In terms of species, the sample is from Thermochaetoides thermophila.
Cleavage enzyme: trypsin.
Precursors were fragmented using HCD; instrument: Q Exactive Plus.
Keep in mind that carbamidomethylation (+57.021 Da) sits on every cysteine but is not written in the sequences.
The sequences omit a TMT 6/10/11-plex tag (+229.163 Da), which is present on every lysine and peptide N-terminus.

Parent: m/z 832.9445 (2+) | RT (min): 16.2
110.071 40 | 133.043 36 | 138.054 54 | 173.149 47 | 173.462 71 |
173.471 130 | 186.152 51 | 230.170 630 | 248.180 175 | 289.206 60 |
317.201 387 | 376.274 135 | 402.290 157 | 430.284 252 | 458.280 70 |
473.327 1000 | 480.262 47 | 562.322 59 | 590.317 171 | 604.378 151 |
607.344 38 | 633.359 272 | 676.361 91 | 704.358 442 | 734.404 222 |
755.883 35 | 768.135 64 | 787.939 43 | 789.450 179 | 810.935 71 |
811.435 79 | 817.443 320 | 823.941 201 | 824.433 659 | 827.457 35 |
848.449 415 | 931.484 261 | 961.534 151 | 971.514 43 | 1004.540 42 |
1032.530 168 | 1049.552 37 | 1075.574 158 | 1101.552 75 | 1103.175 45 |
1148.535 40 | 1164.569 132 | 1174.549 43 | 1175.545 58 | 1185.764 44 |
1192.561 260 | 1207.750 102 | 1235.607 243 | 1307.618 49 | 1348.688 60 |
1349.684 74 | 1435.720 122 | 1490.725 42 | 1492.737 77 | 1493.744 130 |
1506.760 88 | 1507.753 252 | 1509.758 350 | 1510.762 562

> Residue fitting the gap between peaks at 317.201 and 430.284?
The two peaks differ by 113.083; this matches leucine or isoleucine (L/I), residue mass 113.084.

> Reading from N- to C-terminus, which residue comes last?
Lysine, symbol K.

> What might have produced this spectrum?
SICNINTCPK, near certain

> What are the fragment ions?
y2 at 473.327 | parent-NH3(2+) at 824.433 | tag ion at 230.170 | b4 at 704.358 | y5 at 848.449 | b1 at 317.201 | b5 at 817.443 | y3 at 633.359 | b6 at 931.484 | b8 at 1192.561 | b2 at 430.284 | y8 at 1235.607 | y4 at 734.404 | parent-H2O(2+) at 823.941 | a5 at 789.450 | b3 at 590.317 | b7 at 1032.530 | y7 at 1075.574 | a2 at 402.290 | y6 at 961.534 | y1 at 376.274 | a8 at 1164.569 | a4 at 676.361 | y9+i at 1349.684 | a1 at 289.206 | y9 at 1348.688 | a3 at 562.322 | b8-NH3 at 1175.545 | b8-H2O at 1174.549 | a7 at 1004.540 | imm C(cam) at 133.043

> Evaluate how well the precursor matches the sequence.
Against the calculated m/z of 832.9468, the error is -2.8 ppm.

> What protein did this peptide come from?
Maintenance of ploidy protein mob2 (CTHT_0052780, G0SDS1, Chaetomium thermophilum), residues 152 to 161.